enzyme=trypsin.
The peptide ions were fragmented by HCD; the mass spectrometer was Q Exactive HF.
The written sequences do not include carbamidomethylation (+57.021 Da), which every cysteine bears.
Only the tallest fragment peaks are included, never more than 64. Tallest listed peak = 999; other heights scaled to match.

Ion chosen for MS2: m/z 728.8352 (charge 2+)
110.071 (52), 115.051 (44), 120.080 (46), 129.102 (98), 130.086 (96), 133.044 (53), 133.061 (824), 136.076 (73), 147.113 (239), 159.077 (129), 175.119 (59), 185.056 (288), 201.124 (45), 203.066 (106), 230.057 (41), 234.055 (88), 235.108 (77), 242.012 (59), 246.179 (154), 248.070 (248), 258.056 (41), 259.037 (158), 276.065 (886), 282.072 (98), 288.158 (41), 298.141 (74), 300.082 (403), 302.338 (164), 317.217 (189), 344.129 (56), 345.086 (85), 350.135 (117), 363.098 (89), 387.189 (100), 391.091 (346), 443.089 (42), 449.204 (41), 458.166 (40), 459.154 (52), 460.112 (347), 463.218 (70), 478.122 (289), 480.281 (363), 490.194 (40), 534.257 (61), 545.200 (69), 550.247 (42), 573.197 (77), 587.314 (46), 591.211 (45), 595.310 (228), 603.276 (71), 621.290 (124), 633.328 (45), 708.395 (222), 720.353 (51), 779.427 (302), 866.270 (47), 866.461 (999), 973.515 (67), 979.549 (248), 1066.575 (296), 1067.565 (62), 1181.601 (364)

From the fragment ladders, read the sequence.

Taking the precursor at m/z 728.8352 with its charge of 2+, we get a neutral mass of 1455.656 Da.

Here is the y series, read from the C-terminus and starting from water plus a proton (19.018):
y1 147.113: +128.095 = K
y2 246.179: +99.066 = V
y3 317.217: +71.038 = A
y4 480.281: +163.064 = Y
y5 595.310: +115.029 = D
y6 708.395: +113.085 = L/I
y7 779.427: +71.032 = A
y8 866.461: +87.034 = S
y9 979.549: +113.088 = L/I
y10 1066.575: +87.026 = S
y11 1181.601: +115.026 = D
Delta mass, final y ion to intact peptide (MH+): 275.06 = possibly C(+57.02) + D (order not shown)

b ions, from the N-terminus, starting at a proton (1.007):
b2 276.065: +275.058 = possibly C(+57.02) + D (order not shown)
b3 391.091: +115.026 = D
b4 478.122: +87.031 = S
b5 591.211: +113.089 = L/I

What the steps support is (275.058 Da)DSLSALDYAVK; they leave the rest open. Mass does not tell L from I, so L stands for either.

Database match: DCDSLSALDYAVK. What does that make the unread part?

DC[Carbamidomethyl] weighs 275.058, for the gap of 275.058.
Calculated mass 1455.655 Da; observed 1455.656 Da.

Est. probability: 99%
Marked peaks:
| m/z | ion |
|---|---|
| 147.113 | y1 |
| 246.179 | y2 |
| 317.217 | y3 |
| 480.281 | y4 |
| 595.310 | y5 |
| 708.395 | y6 |
| 779.427 | y7 |
| 866.461 | y8 |
| 979.549 | y9 |
| 1066.575 | y10 |
| 1181.601 | y11 |
| 276.065 | b2 |
| 391.091 | b3 |
| 478.122 | b4 |
| 591.211 | b5 |
| 129.102 | y1-H2O |
| 130.086 | y1-NH3 |
| 258.056 | b2-H2O |
| 460.112 | b4-H2O |
| 573.197 | b5-H2O |
| 248.070 | a2 |
| 363.098 | a3 |
| 159.077 | int. SA |
| 185.056 | int. DS-H2O |
| 201.124 | int. SL |
| 203.066 | int. DS |
| 235.108 | int. YA |
| 350.135 | int. DYA |
| 387.189 | int. SALD |
| 449.204 | int. DYAV |
| 463.218 | int. ALDY |
| 133.044 | imm. C(cam) |
| 136.076 | imm. Y |